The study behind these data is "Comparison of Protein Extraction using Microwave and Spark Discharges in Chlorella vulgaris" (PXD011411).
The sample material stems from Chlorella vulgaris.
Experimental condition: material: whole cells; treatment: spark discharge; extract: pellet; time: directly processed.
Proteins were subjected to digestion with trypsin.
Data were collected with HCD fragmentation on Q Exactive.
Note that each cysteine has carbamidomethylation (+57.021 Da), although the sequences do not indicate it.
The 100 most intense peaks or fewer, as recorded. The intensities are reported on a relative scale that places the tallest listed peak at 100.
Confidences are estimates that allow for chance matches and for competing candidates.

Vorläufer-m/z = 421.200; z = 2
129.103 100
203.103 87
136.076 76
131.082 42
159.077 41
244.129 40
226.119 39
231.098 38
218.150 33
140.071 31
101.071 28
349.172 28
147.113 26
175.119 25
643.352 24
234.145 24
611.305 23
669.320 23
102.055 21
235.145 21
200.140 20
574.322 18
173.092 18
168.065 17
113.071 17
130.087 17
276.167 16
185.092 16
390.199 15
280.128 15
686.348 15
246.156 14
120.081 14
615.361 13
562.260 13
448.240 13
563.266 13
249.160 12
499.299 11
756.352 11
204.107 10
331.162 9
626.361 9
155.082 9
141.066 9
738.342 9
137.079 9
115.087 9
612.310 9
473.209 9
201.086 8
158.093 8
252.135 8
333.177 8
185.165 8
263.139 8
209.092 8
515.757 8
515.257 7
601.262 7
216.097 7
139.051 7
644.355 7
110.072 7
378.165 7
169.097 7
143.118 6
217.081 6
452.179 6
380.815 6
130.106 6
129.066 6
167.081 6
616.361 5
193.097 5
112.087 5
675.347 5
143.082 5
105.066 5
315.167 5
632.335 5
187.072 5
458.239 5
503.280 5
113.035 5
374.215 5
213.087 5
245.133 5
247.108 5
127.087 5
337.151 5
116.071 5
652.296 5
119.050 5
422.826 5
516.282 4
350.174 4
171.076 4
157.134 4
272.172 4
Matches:
1. TEYVDKS (confidence 0.98)
Modifications: none
Elemental formula: C36H56N8O15
Calculated monoisotopic mass: 840.3865 Da
Bond coverage: 4 of 6
Protein match: Uncharacterized protein (D9Q98_007176, A0A9D4TJN2)
Protein's organism: Chlorella vulgaris
Residues the ladder does not order: T1-E2, K6-S7
Assigned peaks: 203.103 -> a_2, 136.076 -> immonium Y, 231.098 -> b_2, 349.172 -> y_3, 234.145 -> y_2, 611.305 -> y_5, 102.055 -> immonium E, 448.240 -> y_4, 204.107 -> a_2+i, 331.162 -> y_3-H2O, 137.079 -> immonium Y+i, 612.310 -> y_5+i, 378.165 -> int(YVD), 213.087 -> b_2-H2O, 350.174 -> y_3+i